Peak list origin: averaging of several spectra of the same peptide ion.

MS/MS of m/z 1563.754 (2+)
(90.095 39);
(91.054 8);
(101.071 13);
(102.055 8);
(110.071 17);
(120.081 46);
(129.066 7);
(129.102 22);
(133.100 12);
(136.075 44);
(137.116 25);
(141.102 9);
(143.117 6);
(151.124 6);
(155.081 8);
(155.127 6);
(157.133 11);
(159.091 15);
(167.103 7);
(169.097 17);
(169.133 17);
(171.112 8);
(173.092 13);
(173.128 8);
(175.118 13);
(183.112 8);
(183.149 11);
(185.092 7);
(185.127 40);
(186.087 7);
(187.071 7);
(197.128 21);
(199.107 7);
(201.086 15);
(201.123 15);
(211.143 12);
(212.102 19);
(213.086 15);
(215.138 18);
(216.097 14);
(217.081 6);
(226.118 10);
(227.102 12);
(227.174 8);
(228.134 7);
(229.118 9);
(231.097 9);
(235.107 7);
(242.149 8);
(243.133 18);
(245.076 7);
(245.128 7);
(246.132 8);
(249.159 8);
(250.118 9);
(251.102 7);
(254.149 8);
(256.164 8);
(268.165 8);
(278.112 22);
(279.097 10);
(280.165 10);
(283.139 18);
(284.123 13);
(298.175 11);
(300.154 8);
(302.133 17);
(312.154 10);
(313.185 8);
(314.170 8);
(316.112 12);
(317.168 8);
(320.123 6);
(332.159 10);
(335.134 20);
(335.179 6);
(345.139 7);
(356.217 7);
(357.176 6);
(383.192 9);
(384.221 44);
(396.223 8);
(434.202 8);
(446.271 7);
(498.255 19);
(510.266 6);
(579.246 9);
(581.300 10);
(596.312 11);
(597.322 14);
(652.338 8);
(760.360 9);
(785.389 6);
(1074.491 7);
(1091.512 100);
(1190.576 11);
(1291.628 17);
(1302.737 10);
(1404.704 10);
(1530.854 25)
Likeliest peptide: K(+43.01)T(+43.01)AEDYLGEPVTEAVITVPAYFNDAQR(+43.01)
Assignment confidence: 0.60
Runners-up: something else (confidence 0.40)
Interpreted peaks: {"1190.576": "b10", "760.360": "b13^2", "101.071": "Q immonium", "102.055": "E immonium", "120.081": "F immonium", "136.075": "Y immonium"}

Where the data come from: The analysed material came from Escherichia coli. How were the ions fragmented? By HCD.